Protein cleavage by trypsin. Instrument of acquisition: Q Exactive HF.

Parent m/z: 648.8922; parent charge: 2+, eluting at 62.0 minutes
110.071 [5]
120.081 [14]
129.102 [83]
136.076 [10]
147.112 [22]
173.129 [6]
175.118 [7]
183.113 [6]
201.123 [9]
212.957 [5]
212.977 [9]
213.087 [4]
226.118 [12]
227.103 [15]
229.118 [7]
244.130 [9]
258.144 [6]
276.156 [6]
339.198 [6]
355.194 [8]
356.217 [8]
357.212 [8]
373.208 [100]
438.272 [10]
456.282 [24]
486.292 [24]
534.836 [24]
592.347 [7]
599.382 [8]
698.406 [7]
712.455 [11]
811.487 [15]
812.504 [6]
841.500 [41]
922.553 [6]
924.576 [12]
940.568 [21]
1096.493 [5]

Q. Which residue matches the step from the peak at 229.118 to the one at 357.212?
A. Gap of 128.094 observed, consistent with residue mass 128.095 for lysine (K).

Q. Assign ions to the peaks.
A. 147.112 -> y1 | 276.156 -> y2 | 373.208 -> y3 | 486.292 -> y4 | 599.382 -> y5 | 712.455 -> y6 | 841.500 -> y7 | 940.568 -> y8 | 534.836 -> y9++ | 592.347 -> y10++ | 229.118 -> b2 | 357.212 -> b3 | 456.282 -> b4 | 698.406 -> b6 | 811.487 -> b7 | 924.576 -> b8 | 129.102 -> y1-H2O | 258.144 -> y2-H2O | 355.194 -> y3-H2O | 922.553 -> y8-H2O | 339.198 -> b3-H2O | 438.272 -> b4-H2O | 201.123 -> a2 | 227.103 -> int. PE | 244.130 -> int. DK | 356.217 -> int. ELL

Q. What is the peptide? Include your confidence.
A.
1. LDKVELLLPEK [99%]

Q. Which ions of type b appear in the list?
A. b2, b3, b4, b6, b7 and b8.

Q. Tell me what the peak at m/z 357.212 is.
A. It is b3 at m/z 357.212: the first 3 residues (LDK), charge 1+.

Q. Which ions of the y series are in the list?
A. y1, y2, y3, y4, y5, y6, y7, y8, y9 and y10.